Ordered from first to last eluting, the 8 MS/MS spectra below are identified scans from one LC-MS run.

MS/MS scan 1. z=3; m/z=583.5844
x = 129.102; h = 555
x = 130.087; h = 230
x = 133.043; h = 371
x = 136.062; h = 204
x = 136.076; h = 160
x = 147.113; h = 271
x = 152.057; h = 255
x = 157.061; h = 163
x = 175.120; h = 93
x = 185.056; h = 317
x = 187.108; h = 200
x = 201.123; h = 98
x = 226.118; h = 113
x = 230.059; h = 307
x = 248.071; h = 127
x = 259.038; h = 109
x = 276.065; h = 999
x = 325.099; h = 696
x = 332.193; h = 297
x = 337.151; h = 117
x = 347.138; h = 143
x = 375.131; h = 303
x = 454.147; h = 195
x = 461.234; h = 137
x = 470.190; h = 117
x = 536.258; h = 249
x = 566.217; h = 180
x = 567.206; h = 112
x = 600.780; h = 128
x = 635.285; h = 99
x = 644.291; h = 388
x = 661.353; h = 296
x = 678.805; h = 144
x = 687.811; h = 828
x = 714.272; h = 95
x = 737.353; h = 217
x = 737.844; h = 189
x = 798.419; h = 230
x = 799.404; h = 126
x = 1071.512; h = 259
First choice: C[+58.0055]NVSSEGSEHSLEGQK
Reliability: fairly confident, 90%
Other candidates: none found
Peak assignments:
  147.113 y1
  332.193 y3
  461.234 y4
  661.353 y6
  798.419 y7
  1071.512 y10
  536.258 y10++
  600.780 y11++
  644.291 y12++
  687.811 y13++
  737.353 y14++
  276.065 b2
  375.131 b3
  129.102 y1-H2O
  130.087 y1-NH3
  635.285 y12-H2O++
  678.805 y13-H2O++
  259.038 b2-NH3
  248.071 a2
  347.138 a3
  187.108 int(VS)
  201.123 int(SL)

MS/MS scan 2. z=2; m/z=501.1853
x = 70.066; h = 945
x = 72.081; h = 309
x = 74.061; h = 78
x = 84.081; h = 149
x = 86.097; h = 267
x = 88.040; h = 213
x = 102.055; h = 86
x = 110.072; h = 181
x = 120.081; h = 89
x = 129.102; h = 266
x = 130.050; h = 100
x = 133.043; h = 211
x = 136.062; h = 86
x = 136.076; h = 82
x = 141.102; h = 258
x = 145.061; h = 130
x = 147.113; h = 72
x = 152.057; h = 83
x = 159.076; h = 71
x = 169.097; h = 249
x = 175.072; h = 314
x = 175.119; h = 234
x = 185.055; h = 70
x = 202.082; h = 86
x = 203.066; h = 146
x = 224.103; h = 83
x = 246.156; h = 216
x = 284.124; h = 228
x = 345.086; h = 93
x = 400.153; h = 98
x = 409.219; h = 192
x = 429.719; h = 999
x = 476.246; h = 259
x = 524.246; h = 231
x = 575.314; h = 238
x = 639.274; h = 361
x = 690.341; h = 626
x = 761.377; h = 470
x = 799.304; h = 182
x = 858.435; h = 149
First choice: DSC[+58.0055]NDSFR
Reliability: fairly confident, 90%
Other candidates: none found
Source protein: Volume-regulated anion channel subunit LRRC8A (Lrrc8a, G3IGZ4)
Species: Cricetulus griseus
Peak assignments:
  175.119 y1
  409.219 y3
  524.246 y4
  799.304 y6
  400.153 y6++
  203.066 b2
  185.055 b2-H2O
  88.040 a1
  175.072 a2
  120.081 imm F

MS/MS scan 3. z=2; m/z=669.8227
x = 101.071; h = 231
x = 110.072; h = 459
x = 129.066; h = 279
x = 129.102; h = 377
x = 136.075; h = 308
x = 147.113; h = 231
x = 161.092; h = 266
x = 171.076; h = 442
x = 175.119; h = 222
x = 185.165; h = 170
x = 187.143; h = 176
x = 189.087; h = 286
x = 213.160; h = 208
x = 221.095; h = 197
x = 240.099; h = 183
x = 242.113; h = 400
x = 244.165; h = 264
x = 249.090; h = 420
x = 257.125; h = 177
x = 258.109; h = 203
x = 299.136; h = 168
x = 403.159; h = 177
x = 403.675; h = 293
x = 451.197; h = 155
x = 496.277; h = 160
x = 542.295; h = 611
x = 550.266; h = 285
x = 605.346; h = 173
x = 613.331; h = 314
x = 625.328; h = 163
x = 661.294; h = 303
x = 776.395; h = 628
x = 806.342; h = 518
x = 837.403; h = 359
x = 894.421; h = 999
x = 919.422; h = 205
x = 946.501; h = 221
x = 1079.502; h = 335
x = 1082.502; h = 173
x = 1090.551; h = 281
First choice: M(ox)TGSGIYAPNSPK
Reliability: confident, 99%
Other candidates: none found
Precursor error: +1.7 ppm
Source protein: Pantetheinase (Vnn1, G3I740)
Species: Cricetulus griseus
Residues whose order the peaks leave open: M1-T2, G3-S4, G5-I6, P9-S11
Peak assignments:
  147.113 y1
  244.165 y2
  542.295 y5
  613.331 y6
  776.395 y7
  946.501 y9
  1090.551 y11
  249.090 b2
  129.102 y1-H2O
  242.113 b3-CH4SO
  221.095 a2
  299.136 int(PNS)
  136.075 imm Y

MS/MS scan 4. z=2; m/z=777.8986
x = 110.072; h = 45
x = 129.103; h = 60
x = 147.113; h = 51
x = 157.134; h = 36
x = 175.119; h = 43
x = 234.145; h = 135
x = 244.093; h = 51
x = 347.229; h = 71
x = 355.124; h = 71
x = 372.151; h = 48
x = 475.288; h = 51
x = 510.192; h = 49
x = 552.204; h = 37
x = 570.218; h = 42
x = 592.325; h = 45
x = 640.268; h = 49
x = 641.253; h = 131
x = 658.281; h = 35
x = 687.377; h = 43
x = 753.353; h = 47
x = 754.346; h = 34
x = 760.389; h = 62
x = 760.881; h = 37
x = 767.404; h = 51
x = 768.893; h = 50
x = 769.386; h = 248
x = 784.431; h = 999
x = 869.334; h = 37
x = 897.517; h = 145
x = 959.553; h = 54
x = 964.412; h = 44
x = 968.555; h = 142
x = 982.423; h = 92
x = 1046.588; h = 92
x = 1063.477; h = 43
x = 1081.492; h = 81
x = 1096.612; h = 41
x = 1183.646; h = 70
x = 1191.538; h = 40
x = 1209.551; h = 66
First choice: EAGNHSSGAGLVQISK
Reliability: fairly confident, 90%
Other candidates: none found
Precursor error: +1.8 ppm
Source protein: Cation-dependent mannose-6-phosphate receptor (M6pr, A0A8C2MCD2)
Species: Cricetulus griseus
Residues whose order the peaks leave open: E1-N4, S7-V12
Peak assignments:
  147.113 y1
  234.145 y2
  347.229 y3
  475.288 y4
  959.553 y10
  1046.588 y11
  1183.646 y12
  592.325 y12++
  372.151 b4
  129.103 y1-H2O
  355.124 b4-NH3
  964.412 b11-NH3
  1063.477 b12-NH3
  1191.538 b13-NH3
  768.893 prec-H2O++
  769.386 prec-NH3++
  110.072 imm H

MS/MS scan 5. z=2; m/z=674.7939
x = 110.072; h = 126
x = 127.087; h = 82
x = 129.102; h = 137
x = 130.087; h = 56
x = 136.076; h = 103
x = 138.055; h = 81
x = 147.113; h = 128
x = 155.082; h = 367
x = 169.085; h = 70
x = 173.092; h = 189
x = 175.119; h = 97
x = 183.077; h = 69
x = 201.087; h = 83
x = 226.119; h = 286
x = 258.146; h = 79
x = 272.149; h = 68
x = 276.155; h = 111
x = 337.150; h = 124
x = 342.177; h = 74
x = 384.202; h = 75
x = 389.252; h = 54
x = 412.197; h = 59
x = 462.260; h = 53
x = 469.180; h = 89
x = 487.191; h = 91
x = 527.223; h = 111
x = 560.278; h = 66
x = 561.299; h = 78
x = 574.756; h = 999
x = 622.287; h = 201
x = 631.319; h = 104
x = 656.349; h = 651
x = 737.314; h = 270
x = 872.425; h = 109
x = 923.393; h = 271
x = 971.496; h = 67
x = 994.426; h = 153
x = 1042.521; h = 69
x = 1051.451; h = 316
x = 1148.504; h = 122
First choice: EAPGAWNC[+58.0055]SVEK
Reliability: fairly confident, 90%
Other candidates: none found
Source protein: Thrombomodulin (Thbd, A0A8C2LUW1)
Species: Cricetulus griseus
Peak assignments:
  147.113 y1
  276.155 y2
  462.260 y4
  737.314 y6
  923.393 y7
  994.426 y8
  1051.451 y9
  1148.504 y10
  574.756 y10++
  201.087 b2
  129.102 y1-H2O
  130.087 y1-NH3
  258.146 y2-H2O
  183.077 b2-H2O
  337.150 b4-H2O
  173.092 a2
  127.087 int(PG-CO)
  155.082 int(PG)
  226.119 int(APG)
  412.197 int(PGAW)

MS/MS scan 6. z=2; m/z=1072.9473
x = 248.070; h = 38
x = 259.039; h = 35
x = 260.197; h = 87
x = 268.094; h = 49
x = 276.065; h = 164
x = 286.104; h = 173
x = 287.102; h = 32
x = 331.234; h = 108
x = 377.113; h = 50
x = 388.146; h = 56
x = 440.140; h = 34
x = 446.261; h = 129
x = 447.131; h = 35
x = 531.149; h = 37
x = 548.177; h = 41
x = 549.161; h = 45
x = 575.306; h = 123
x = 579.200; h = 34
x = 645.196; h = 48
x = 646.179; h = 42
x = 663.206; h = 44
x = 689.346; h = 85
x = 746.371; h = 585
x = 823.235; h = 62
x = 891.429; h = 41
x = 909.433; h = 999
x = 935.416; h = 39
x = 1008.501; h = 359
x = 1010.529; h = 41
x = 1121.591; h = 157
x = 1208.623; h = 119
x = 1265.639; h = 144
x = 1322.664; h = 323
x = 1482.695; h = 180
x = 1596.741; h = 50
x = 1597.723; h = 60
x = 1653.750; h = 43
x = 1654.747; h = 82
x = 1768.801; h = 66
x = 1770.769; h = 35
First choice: NC[+58.0055]TNGNC[+58.0055]GGSLVYGNEDALK
Reliability: fairly confident, 90%
Other candidates: none found
Source protein: Epithelial membrane protein 1 (Emp1, G3HLA5)
Species: Cricetulus griseus
Peak assignments:
  260.197 y2
  331.234 y3
  446.261 y4
  575.306 y5
  689.346 y6
  746.371 y7
  909.433 y8
  1008.501 y9
  1121.591 y10
  1208.623 y11
  1265.639 y12
  1322.664 y13
  1597.723 y15
  1654.747 y16
  1768.801 y17
  935.416 y18++
  276.065 b2
  377.113 b3
  548.177 b5
  823.235 b7
  891.429 y8-H2O
  259.039 b2-NH3
  531.149 b5-NH3
  645.196 b6-NH3
  248.070 a2
  447.131 int(NGNC[+58.0055])

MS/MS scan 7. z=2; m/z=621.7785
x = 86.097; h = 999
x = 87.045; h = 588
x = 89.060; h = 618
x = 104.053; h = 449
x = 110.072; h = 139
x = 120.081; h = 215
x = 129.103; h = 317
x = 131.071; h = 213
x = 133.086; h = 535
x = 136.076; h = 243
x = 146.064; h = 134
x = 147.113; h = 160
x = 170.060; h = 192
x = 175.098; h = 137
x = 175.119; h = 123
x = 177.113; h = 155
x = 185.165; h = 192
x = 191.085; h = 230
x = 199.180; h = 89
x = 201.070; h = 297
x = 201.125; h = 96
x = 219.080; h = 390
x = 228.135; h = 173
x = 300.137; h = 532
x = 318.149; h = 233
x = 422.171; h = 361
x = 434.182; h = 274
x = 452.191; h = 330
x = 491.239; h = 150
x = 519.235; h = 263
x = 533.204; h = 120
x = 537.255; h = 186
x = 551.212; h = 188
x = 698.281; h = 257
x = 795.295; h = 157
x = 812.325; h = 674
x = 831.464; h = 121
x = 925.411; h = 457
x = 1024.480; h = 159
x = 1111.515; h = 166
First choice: MSVINFEC[+58.0055]NK
Reliability: fairly confident, 90%
Other candidates: none found
Peak assignments:
  147.113 y1
  422.171 y3
  551.212 y4
  698.281 y5
  812.325 y6
  925.411 y7
  1024.480 y8
  1111.515 y9
  219.080 b2
  318.149 b3
  129.103 y1-H2O
  533.204 y4-H2O
  795.295 y6-NH3
  201.070 b2-H2O
  300.137 b3-H2O
  191.085 a2
  228.135 int(IN)
  86.097 imm L/I
  104.053 imm M
  120.081 imm F

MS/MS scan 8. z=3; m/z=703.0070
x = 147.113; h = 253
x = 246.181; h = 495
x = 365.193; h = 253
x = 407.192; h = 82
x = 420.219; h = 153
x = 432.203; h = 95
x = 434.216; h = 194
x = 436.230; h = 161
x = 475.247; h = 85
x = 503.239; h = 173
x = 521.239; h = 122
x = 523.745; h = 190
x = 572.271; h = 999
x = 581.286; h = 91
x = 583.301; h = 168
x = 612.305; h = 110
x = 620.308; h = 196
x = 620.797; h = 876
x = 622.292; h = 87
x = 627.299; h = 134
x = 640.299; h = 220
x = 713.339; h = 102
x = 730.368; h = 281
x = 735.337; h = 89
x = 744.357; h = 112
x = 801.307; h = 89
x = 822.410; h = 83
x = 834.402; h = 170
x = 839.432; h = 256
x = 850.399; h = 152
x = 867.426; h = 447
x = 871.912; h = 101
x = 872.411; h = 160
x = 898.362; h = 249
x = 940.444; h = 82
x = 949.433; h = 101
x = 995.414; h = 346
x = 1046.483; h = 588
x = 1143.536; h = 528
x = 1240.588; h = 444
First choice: LNHAFFHPPPDVNVC[+58.0055]DVK
Reliability: fairly confident, 90%
Other candidates: none found
Peak assignments:
  147.113 y1
  246.181 y2
  735.337 y6
  834.402 y7
  949.433 y8
  1046.483 y9
  523.745 y9++
  1143.536 y10
  572.271 y10++
  1240.588 y11
  620.797 y11++
  871.912 y15++
  940.444 y16++
  627.299 y16+++
  365.193 b3
  436.230 b4
  583.301 b5
  730.368 b6
  867.426 b7
  434.216 b7++
  713.339 b6-NH3
  850.399 b7-NH3
  839.432 a7
  407.192 int(PPPD)
  432.203 int(FFH)
  503.239 int(HAFF)
  620.308 int(PPPDVN)
  872.411 y15++ 13C

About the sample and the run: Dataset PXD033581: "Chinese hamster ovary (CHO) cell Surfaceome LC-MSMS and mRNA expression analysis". Sampled organism(s): Cricetulus griseus. Sample conditions: strain: CHO cells; material: cells; extract: cell surface capture N-glycopeptides (biotin hydrazide, streptavidin, PNGaseF release). Peptides were produced with trypsin as the protease. The mass spectrometer was Q Exactive HF-X.